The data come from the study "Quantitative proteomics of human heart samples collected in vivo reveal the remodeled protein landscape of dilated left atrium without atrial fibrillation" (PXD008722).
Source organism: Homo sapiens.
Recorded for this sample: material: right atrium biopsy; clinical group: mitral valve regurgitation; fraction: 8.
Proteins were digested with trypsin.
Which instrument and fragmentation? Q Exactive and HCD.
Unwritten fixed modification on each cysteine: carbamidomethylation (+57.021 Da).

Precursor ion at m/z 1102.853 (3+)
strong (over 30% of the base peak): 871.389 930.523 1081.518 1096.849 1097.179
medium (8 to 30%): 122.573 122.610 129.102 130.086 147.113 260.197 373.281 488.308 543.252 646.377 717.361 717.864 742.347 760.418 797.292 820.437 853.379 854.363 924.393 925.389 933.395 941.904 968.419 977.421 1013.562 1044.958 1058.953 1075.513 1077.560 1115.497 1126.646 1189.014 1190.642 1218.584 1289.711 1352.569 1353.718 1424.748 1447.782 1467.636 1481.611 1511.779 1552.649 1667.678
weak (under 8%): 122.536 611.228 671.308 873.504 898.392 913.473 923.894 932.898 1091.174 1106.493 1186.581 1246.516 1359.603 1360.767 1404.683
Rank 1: QREEQAEPD[Dehydrated]GTEEADKSAYLM[Oxidation]GLNSADLLK, probability 50% / QREEQAEPDGT[Dehydrated]EEADKSAYLM[Oxidation]GLNSADLLK, probability 25% / QREEQAEPDGTE[Dehydrated]EADKSAYLM[Oxidation]GLNSADLLK, probability 10%
Source protein: Myosin-7 (MYH7, P12883) | Species: Homo sapiens | Measured neutral mass: 3305.537 Da
Matched peaks (best match):
147.11 y1 +K
260.20 y2 +L
373.28 y3 +L
488.31 y4 +D
646.38 y6 +SA
760.42 y7 +N
873.50 y8 +L
930.52 y9 +G
1077.56 y10 +M[Oxidation]
1190.64 y11 +L
1353.72 y12 +Y
1424.75 y13 +A
1511.78 y14 +S
820.44 y15^2+ +K
913.47 y17^2+ +AD
1218.58 y23^2+
543.25 b4
671.31 b5 +Q
742.35 b6 +A
871.39 b7 +E
1352.57 b12
1481.61 b13 +E
1552.65 b14 +A
1667.68 b15 +D
898.39 b16^2+ +K
941.90 b17^2+ +S
977.42 b18^2+ +A
1058.95 b19^2+ +Y
1115.50 b20^2+ +L
1189.01 b21^2+ +M[Oxidation]
1467.64 b27^2+
129.10 y1-H2O
130.09 y1-NH3
1013.56 y10-CH4SO
1126.65 y11-CH4SO
1289.71 y12-CH4SO
1447.78 y14-CH4SO
1186.58 y23-CH4SO^2+
853.38 b7-H2O
854.36 b7-NH3
932.90 b17-H2O^2+
933.40 b17-NH3^2+
968.42 b18-H2O^2+
1106.49 b20-H2O^2+
1081.52 prec-CH4SO^3+
1096.85 prec-H2O^3+
1097.18 prec-NH3^3+
611.23 int(PD[Dehydrated]GTEE)